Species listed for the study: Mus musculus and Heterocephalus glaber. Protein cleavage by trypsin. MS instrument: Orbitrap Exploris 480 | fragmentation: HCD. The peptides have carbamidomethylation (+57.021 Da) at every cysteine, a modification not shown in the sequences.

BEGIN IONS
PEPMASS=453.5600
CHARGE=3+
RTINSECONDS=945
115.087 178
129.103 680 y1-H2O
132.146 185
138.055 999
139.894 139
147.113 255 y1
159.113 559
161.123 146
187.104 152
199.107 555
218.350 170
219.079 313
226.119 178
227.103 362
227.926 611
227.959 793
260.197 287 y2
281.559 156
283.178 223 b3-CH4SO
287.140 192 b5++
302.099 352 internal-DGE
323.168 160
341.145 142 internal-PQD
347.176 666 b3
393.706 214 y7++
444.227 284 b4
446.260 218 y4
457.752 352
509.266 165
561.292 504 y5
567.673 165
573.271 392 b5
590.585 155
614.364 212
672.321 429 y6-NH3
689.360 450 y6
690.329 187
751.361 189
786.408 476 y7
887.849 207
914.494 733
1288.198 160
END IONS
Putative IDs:
- KAM(ox)PEPQDGELK (0.99)
Mass error: +2.5 ppm
Explained intensity: 41%
Backbone bonds with an ion: 8 of 11
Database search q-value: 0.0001
Observed mass: 1357.658 Da